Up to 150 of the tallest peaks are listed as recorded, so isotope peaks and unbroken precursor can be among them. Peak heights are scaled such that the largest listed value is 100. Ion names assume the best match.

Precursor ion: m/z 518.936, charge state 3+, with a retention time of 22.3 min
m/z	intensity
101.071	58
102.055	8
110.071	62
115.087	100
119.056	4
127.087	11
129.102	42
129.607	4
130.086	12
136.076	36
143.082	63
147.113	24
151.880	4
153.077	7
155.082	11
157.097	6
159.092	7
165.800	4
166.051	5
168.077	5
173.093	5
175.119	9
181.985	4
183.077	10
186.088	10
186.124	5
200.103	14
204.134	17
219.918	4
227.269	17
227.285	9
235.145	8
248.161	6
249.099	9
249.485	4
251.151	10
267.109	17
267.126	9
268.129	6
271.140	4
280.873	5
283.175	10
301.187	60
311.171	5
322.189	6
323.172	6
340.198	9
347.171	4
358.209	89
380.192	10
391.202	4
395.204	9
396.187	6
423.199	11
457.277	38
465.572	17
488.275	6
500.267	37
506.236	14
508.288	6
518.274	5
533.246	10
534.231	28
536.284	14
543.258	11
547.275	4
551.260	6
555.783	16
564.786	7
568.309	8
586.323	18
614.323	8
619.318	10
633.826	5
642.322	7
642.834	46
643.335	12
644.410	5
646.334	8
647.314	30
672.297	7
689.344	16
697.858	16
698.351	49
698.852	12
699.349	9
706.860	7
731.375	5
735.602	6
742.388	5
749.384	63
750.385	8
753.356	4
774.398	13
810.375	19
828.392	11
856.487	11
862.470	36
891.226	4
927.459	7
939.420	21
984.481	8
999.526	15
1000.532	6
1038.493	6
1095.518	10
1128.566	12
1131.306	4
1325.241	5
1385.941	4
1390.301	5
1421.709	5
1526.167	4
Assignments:
147.113  y1+ +K
204.134  y2+ +G
301.187  y3+ +P
358.209  y4+ +G
457.277  y5+ +V
586.323  y6+ +E
749.384  y7+ +Y
862.470  y8+ +L
999.526  y9+ +H
500.267  y9++
1128.566  y10+ +E
564.786  y10++
614.323  y11++ +V
642.834  y12++ +G
706.860  y13++ +Q
742.388  y14++ +A
143.082  b2+ +AA
271.140  b3+ +Q
347.171  b7++
129.102  y1-H2O+
130.086  y1-NH3+
186.124  y2-H2O+
283.175  y3-H2O+
340.198  y4-H2O+
568.309  y6-H2O+
731.375  y7-H2O+
555.783  y10-H2O++
633.826  y12-H2O++
697.858  y13-H2O++
698.351  y13-NH3++
115.087  a2+
127.087  internal-GP-CO
155.082  internal-GP
157.097  internal-GV
186.088  internal-QG
200.103  internal-AQ
249.099  internal-EH-H2O
251.151  internal-HL
267.109  internal-EH
311.171  internal-VGPG
380.192  internal-EHL
423.199  internal-GVEH
543.258  internal-EHLY
101.071  immonium Q
102.055  immonium E
110.071  immonium H
136.076  immonium Y
643.335  y12++ isotope
698.852  y13-NH3++ isotope
699.349  y13-NH3++ 2nd isotope
750.385  y7+ isotope
1000.532  y9+ isotope
Likeliest peptide: AAQGVEHLYEVGPGK - high
PTMs: none | Explained intensity: 70% | Backbone bonds with an ion: 14 of 14 | Precursor neutral mass: 1553.786 Da

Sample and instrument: Protease used: trypsin. How were the ions fragmented? By HCD.